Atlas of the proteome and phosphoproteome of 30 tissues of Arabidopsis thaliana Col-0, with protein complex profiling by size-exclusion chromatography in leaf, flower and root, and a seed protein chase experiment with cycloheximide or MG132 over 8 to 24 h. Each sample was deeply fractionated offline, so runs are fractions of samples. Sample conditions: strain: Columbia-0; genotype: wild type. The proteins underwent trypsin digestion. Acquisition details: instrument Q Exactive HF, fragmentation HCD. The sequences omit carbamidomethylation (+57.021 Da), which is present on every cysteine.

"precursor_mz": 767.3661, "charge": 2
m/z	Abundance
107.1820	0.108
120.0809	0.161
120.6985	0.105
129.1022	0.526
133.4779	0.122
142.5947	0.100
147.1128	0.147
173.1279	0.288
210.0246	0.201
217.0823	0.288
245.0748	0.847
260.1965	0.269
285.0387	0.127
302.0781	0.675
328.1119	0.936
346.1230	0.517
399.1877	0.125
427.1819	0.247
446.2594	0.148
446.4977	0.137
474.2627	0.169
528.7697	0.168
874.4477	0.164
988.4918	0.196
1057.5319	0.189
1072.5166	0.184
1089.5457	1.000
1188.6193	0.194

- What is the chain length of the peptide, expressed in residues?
  Peptide length = 14 residues.

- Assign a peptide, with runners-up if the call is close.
  DETVTNDEIAADLK [99%]

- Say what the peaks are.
  147.1128: y1 | 260.1965: y2 | 446.2594: y4 | 874.4477: y8 | 988.4918: y9 | 1089.5457: y10 | 1188.6193: y11 | 245.0748: b2 | 346.1230: b3 | 129.1022: y1-H2O | 1072.5166: y10-NH3 | 328.1119: b3-H2O | 427.1819: b4-H2O | 217.0823: a2

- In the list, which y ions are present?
  y1, y2, y4, y8, y9, y10 and y11.

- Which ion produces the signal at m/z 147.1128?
  Identity of m/z 147.1128: y1 - the last residue (K), charge 1+.